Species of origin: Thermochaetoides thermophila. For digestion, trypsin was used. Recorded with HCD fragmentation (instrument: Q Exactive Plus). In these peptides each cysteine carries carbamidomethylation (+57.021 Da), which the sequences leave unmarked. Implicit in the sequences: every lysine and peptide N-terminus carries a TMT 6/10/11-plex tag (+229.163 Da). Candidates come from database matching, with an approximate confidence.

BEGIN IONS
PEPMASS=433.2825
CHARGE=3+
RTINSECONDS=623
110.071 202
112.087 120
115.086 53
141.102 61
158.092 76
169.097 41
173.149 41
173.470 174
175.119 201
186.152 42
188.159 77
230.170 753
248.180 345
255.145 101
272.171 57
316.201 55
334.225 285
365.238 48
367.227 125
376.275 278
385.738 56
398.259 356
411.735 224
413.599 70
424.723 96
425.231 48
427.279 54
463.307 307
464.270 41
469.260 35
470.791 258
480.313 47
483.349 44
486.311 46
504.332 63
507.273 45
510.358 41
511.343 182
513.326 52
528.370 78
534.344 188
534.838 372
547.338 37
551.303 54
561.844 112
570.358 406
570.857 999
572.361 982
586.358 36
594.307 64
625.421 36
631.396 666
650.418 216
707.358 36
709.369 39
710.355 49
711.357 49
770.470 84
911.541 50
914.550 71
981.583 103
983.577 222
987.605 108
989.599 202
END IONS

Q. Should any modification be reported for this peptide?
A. No modification to report.

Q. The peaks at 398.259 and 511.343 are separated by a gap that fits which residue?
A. The gap is 113.084, which matches leucine or isoleucine (L/I), residue mass 113.084.

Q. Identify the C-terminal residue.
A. K = lysine.

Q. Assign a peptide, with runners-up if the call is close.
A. {"PAIRPASK": "99%"}

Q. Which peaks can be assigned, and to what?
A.
  376.28 y1
  463.31 y2
  534.34 y3
  631.40 y4
  316.20 y4^2
  486.31 y7^2
  398.26 b2
  511.34 b3
  334.23 b4^2
  770.47 y5-NH3
  385.74 y5-NH3^2
  650.42 b4-NH3
  483.35 a3
  427.28 prec-H2O^3
  112.09 imm(R-NH3)
  230.17 tag ion

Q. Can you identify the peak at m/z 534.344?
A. You are looking at y3 at m/z 534.344, which corresponds to the last 3 residues (ASK), charge 1+.

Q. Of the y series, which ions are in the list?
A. y1, y2, y3, y4 and y7.

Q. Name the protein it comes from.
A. Putative bud site selection protein (CTHT_0023130, G0S4Q2, Chaetomium thermophilum), residues 2 to 9.